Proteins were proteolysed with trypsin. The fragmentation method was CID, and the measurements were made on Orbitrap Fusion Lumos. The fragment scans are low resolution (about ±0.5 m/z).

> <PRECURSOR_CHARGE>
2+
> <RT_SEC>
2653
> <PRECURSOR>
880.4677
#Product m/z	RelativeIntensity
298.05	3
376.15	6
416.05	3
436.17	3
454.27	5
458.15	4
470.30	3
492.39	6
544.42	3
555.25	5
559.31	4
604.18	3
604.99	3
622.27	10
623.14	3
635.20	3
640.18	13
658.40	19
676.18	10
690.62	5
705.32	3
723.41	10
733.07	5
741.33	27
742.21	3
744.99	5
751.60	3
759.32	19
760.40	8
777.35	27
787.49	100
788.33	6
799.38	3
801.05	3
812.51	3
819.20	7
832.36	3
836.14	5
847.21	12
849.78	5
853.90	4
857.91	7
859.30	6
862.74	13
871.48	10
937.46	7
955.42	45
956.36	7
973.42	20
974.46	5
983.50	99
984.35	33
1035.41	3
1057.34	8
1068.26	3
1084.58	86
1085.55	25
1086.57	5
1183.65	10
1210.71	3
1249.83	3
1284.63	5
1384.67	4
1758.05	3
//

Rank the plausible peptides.
1. ADTTSTVTPVPGQEK(+229.16) [near certain, 99%]

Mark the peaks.
376.15 y1+, 458.15 b5-H2O+, 492.39 y7++, 559.31 b6-H2O+, 658.40 b7-H2O+, 676.18 b7+, 759.32 b8-H2O+, 760.40 b8-H2O+ M+1, 777.35 b8+, 787.49 y5+, 788.33 y5+ M+1, 871.48 prec-H2O++, 955.42 b10-H2O+, 956.36 b10-H2O+ M+1, 973.42 b10+, 974.46 b10+ M+1, 983.50 y7+, 984.35 y7+ M+1, 1084.58 y8+, 1085.55 y8+ M+1, 1183.65 y9+, 1284.63 y10+, 1384.67 b14+

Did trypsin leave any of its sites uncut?
No missed sites.

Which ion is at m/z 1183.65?
What appears at m/z 1183.65 is y9+, namely the last 9 residues (VTPVPGQEK), charge 1+.